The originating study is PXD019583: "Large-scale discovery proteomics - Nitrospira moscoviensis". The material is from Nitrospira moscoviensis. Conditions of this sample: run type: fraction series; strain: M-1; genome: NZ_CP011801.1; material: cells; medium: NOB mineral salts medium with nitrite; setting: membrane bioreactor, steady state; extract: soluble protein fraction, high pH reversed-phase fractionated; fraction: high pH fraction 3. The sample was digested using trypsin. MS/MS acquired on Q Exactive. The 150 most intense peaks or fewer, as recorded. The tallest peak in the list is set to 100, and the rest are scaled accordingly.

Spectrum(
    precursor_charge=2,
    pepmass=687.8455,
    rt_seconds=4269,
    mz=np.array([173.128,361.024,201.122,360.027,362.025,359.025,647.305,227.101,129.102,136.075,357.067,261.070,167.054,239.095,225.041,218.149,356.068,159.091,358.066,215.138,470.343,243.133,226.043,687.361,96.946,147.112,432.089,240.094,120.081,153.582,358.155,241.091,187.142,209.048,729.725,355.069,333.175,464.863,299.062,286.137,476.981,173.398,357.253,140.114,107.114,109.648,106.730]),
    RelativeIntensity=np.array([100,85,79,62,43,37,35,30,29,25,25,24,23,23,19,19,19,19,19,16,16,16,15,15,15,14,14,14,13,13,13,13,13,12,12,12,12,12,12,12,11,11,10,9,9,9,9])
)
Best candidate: SLLEDAVWQDAK
ID confidence: probable
PTMs: none; Elemental formula: C61H95N15O21; Calculated mass: 1373.6827 Da; Share of listed intensity explained: 30%; Cleavages seen: 5 of 11; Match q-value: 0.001; Organism: Nitrospira moscoviensis; Order taken from the database: S1-L2, L3-V7, W8-Q9
Fragment assignments: 129.102 y1-H2O, 147.112 y1, 159.091 immonium W, 173.128 a2, 201.122 b2, 218.149 y2, 286.137 internal-DAV, 333.175 y3, 647.305 y5